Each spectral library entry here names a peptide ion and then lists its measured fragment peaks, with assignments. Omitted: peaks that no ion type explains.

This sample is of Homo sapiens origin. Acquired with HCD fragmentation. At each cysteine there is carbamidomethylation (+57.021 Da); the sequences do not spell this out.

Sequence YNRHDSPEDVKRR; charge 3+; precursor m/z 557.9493
BEGIN PEAKS
mz:110.071 ab:12.7 <imm(H)>
mz:112.087 ab:18.2 <imm(R-NH3)>
mz:136.076 ab:29.4 <imm(Y)>
mz:157.108 ab:9.4 <y1-H2O>
mz:175.119 ab:67.8 <y1>
mz:271.181 ab:9.4 <y4-NH3++>
mz:279.695 ab:100.0 <y4++>
mz:328.696 ab:8.1 <y5-NH3++>
mz:337.209 ab:36.5 <y5++>
mz:343.653 ab:10.0 <b5++>
mz:387.170 ab:10.3 <b6++>
mz:434.213 ab:10.8 <b3>
mz:450.255 ab:12.8 <y7++>
mz:485.263 ab:11.9 <y8-NH3++>
mz:493.772 ab:93.6 <y8++>
mz:551.941 ab:23.3 <prec-H2O+++>
mz:552.273 ab:73.4 <prec-NH3+++>
mz:619.815 ab:15.6 <y10++>
mz:656.381 ab:8.3 <y5-NH3>
mz:686.302 ab:67.6 <b5>
mz:749.359 ab:15.9 <b12++>
mz:773.334 ab:13.3 <b6>
mz:999.424 ab:8.3 <b8>
mz:1114.458 ab:24.6 <b9>
END PEAKS
Confidence: almost certain, 99%